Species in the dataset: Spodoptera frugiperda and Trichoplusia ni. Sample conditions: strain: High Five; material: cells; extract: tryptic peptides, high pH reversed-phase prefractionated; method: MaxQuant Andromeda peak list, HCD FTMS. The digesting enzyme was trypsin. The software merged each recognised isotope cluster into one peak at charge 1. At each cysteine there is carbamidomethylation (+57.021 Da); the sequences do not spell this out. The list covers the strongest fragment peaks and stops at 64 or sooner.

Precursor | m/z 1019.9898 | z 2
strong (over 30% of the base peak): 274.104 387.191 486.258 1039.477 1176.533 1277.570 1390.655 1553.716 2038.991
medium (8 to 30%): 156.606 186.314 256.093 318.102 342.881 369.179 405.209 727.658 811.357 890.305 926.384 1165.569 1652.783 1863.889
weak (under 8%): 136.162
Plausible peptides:
* [Carbamyl]-ETLVYLTHLDYQDTER: 85%
* anything else: 15%
Molecular formula: C89H135N23O32; Calculated mass: 2037.9643 Da; Precursor mass error: +0.3 ppm; Explained intensity: 79%; Bonds covered: 10 of 15; Observed mass: 2037.965 Da
Matched peaks:
256.093  b2-H2O
274.104  b2
369.179  b3-H2O
387.191  b3
405.209  y3
486.258  b4
811.357  y6
926.384  y7
1039.477  y8
1176.533  y9
1277.570  y10
1390.655  y11
1553.716  y12
1652.783  y13